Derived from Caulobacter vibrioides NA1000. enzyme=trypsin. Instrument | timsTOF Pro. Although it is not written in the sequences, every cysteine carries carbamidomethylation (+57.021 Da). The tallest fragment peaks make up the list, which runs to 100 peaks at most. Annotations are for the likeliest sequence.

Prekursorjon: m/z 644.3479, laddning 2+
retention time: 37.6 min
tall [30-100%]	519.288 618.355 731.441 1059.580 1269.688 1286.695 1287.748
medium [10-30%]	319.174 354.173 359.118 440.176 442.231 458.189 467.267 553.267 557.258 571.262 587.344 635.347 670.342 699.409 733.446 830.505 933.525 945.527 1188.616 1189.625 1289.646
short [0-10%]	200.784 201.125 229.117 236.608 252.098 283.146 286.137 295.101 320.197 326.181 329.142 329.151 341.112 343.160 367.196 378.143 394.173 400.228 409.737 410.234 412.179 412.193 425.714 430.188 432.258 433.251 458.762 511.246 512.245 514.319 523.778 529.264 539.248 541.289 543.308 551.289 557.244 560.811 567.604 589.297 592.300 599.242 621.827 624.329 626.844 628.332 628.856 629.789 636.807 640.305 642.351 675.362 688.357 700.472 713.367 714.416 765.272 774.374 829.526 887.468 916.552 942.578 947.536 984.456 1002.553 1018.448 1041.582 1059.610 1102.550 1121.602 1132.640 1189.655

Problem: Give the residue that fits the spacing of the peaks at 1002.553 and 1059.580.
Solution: The step is 57.027; glycine (G) has residue mass 57.021 and matches it.

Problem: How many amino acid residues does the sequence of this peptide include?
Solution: Its length is 13 residues.

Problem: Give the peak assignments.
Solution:
319.174,y3
432.258,y4
519.288,y5
618.355,y6
731.441,y7
830.505,y8
945.527,y9
1002.553,y10
1059.580,y11
1188.616,y12
229.117,b2
286.137,b3
343.160,b4
458.189,b5
557.258,b6
670.342,b7
714.416,y7-NH3
1041.582,y11-H2O
440.176,b5-H2O
539.248,b6-H2O
201.125,a2
529.264,a6
635.347,parent-H2O++
359.118,EGGD internal

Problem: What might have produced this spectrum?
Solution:
1. VEGGDVLVSLGSR [0.99]

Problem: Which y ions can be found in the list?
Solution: y3, y4, y5, y6, y7, y8, y9, y10, y11 and y12.

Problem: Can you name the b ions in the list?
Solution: b2, b3, b4, b5, b6 and b7.